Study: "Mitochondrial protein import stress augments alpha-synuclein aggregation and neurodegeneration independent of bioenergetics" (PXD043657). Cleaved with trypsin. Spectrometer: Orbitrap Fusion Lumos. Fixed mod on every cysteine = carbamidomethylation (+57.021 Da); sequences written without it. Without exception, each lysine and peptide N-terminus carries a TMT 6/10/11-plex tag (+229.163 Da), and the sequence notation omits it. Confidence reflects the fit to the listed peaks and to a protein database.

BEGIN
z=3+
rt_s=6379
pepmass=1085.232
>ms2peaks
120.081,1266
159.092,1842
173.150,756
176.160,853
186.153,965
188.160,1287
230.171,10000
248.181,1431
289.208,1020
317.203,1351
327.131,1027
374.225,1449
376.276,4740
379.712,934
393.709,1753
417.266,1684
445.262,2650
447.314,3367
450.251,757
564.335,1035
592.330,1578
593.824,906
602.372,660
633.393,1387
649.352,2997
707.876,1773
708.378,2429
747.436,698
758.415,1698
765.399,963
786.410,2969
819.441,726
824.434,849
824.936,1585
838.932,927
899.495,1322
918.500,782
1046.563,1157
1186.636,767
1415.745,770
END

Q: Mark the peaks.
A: [(230.171, "tag ion"), (376.276, "y1"), (447.314, "y2"), (649.352, "b5"), (786.410, "b6"), (445.262, "b3"), (708.378, "b11(2+) isotope"), (159.092, "imm(W)"), (707.876, "b11(2+)"), (393.709, "b6(2+)"), (758.415, "a6"), (417.266, "a3"), (592.330, "b4"), (374.225, "b2"), (633.393, "y3"), (317.203, "b1"), (899.495, "b7"), (120.081, "imm(F)"), (1046.563, "b8"), (564.335, "a4"), (327.131, "internal PDN"), (289.208, "a1"), (918.500, "y6"), (450.251, "b7(2+)"), (747.436, "y4")]

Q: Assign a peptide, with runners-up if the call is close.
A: SGAFGHLFRPDNFIFGQSGAGNNWAK 0.99

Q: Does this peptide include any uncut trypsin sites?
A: There are none.

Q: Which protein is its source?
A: Tubulin beta-3 chain (Tubb3, Q9ERD7), residues 78 to 103.

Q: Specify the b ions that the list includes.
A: b1, b2, b3, b4, b5, b6, b7, b8 and b11.